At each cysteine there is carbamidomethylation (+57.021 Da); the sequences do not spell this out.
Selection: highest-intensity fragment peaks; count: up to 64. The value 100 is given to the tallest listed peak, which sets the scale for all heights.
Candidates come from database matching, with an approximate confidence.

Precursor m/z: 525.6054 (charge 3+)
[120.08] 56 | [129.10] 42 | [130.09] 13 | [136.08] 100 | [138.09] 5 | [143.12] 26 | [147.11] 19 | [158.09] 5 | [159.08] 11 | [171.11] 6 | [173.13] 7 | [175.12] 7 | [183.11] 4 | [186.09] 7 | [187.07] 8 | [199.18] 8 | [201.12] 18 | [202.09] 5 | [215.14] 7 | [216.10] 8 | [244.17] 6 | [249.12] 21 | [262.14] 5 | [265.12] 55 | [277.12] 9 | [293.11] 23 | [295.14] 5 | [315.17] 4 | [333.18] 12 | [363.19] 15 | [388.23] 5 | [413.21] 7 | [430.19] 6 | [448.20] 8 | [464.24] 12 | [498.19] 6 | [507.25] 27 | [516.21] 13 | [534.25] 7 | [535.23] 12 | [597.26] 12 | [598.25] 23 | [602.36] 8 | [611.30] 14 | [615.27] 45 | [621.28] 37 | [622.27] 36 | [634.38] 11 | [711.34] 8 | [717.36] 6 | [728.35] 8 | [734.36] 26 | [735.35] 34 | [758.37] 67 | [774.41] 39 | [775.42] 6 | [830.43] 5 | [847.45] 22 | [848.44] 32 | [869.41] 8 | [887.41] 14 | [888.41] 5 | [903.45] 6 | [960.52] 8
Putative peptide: N[+0.9840]ANTNVIILSSNGEK, 0.45; alternatively NANTN[+0.9840]VIILSSNGEK, 0.30; alternatively NAN[+0.9840]TNVIILSSNGEK, 0.20
The site of the modification is ambiguous.
Species: Flavobacterium johnsoniae
Peak assignments under the best match:
y1	147.11
y3	333.18
y5	534.25
y6	621.28
y7	734.36
y8	847.45
b2	187.07
b5	516.21
b6	615.27
b7	728.35
y1-18	129.10
y1-17	130.09
y3-18	315.17
y4-17	430.19
y8-17	830.43
b5-18	498.19
b6-18	597.26
b6-17	598.25
b7-17	711.34
a2	159.08

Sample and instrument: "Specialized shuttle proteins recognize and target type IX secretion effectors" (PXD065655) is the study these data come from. The analysed material came from Flavobacterium johnsoniae. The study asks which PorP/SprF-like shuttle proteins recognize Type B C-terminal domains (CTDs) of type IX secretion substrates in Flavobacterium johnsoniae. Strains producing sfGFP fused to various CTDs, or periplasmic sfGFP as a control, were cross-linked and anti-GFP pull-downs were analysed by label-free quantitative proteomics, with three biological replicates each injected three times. Sample conditions: strain: CJ1827 (streptomycin-resistant derivative of ATCC 17061); material: cell lysate; medium: Casitone Yeast Extract (CYE); extract: anti-GFP co-immunoprecipitation after DSSO cross-linking. Protease: trypsin. The instrument in this experiment was Q Exactive Plus. Charge deconvolution was applied to those fragments whose charge was readable.